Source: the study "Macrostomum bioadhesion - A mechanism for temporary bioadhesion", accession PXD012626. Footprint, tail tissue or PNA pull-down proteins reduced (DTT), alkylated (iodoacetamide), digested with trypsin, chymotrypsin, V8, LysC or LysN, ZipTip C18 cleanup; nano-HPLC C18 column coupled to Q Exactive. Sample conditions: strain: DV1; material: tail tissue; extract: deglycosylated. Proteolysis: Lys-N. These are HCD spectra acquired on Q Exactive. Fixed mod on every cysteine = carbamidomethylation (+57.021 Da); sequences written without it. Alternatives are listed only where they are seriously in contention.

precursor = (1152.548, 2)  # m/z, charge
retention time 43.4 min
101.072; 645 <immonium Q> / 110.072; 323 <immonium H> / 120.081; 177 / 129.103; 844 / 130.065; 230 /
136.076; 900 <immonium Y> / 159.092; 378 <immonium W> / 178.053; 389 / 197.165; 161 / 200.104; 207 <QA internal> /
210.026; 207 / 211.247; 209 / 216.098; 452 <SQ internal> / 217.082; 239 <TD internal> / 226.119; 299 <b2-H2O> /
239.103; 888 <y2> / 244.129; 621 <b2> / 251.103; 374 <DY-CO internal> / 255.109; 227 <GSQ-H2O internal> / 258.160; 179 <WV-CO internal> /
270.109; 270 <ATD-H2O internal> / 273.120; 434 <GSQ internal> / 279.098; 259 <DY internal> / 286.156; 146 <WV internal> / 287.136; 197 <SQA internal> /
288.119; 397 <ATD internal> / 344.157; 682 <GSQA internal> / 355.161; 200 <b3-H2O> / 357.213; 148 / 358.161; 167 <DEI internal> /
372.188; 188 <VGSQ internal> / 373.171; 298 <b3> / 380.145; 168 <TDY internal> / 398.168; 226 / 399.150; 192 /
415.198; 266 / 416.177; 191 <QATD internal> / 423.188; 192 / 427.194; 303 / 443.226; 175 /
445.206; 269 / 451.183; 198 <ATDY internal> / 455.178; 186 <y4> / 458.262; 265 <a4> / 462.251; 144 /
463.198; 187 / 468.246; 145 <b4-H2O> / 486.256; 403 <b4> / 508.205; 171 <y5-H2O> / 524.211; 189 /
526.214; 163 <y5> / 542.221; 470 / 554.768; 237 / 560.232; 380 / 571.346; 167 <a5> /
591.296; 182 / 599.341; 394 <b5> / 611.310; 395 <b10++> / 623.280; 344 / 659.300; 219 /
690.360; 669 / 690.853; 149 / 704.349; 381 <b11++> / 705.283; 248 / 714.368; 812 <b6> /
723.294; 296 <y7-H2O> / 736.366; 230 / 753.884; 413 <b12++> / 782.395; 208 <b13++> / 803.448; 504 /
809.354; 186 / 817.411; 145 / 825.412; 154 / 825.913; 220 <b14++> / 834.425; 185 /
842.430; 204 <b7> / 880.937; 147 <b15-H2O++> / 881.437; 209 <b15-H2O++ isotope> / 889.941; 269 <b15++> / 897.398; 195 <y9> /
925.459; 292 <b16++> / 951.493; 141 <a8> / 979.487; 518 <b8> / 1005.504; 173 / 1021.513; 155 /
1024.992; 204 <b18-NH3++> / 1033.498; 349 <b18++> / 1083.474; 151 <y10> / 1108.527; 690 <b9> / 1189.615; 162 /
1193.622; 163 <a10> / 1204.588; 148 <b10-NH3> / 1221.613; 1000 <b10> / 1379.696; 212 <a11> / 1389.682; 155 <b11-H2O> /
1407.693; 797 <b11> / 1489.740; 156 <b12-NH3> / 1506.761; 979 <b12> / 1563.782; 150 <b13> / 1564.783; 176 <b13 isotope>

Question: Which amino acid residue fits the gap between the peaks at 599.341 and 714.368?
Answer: Subtraction gives 115.027, which matches the residue mass of aspartate (D) (115.027).

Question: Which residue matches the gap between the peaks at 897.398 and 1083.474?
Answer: They sit 186.076 apart, and that matches tryptophan (W) (residue mass 186.079).

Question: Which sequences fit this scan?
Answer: KDEILDQHELWVGSQATDYG
ID confidence: very high, 99%

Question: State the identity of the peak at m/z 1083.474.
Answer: m/z 1083.474 is y10: the last 10 residues (WVGSQATDYG), charge 1+.

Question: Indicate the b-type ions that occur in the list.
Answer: b2, b3, b4, b5, b6, b7, b8, b9, b10, b11, b12, b13, b14, b15, b16 and b18.